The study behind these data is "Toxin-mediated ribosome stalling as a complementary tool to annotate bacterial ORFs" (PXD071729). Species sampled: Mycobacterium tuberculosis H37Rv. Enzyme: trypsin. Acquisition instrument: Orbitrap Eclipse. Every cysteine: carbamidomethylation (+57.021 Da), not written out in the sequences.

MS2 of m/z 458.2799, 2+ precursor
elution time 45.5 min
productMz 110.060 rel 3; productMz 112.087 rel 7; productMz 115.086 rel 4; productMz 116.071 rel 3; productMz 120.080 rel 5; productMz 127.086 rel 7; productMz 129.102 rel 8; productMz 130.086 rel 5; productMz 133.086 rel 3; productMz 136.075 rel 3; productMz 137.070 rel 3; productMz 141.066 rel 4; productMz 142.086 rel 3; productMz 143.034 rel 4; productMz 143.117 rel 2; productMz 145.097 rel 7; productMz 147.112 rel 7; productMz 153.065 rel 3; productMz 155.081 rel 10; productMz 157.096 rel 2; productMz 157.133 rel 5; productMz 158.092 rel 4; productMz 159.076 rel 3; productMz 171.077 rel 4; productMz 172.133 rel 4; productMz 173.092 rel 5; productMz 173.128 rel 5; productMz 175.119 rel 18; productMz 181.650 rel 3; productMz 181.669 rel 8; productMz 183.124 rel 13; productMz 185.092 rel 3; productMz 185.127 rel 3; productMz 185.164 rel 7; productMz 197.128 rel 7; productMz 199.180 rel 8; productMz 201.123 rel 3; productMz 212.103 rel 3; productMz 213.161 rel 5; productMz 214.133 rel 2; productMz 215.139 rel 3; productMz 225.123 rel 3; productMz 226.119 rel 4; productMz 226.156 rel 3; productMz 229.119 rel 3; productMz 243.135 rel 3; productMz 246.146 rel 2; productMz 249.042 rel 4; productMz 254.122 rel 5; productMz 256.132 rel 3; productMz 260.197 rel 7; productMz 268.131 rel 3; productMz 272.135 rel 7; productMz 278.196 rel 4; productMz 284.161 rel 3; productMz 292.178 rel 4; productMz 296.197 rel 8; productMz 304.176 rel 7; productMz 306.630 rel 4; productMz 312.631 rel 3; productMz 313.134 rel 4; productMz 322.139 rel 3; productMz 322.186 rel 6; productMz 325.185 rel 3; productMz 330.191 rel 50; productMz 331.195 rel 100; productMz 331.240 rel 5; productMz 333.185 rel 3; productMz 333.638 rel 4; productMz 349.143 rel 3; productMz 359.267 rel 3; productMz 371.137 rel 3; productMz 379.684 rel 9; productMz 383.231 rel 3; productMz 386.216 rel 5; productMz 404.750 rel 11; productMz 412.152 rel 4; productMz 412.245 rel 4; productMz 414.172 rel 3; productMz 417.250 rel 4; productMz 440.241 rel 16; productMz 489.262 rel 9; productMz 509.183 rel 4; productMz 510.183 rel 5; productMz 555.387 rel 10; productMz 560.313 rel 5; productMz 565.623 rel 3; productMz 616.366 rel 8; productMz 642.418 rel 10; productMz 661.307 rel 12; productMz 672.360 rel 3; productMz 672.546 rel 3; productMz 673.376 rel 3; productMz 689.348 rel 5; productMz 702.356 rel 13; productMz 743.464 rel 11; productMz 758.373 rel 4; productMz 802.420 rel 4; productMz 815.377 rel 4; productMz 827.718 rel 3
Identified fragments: y1 at 147.11 | y2 at 260.20 | y3 at 359.27 | y5 at 555.39 | y5^2+ at 278.20 | y6 at 642.42 | y7 at 743.46 | b2 at 173.09 | y1-18 at 129.10 | y1-17 at 130.09 | b2-18 at 155.08 | b3-18 at 256.13 | a2 at 145.10 | a3 at 246.15
Candidate: ATTSPVVIK [strong]
Chemical formula: C41H74N10O13 | Calculated monoisotopic mass: 914.5437 Da | Mass error: +1.7 ppm | Backbone bonds with an ion: 6 of 8 | Measured neutral mass: 914.545 Da | Order not shown by the fragments: A1-T2, P5-V6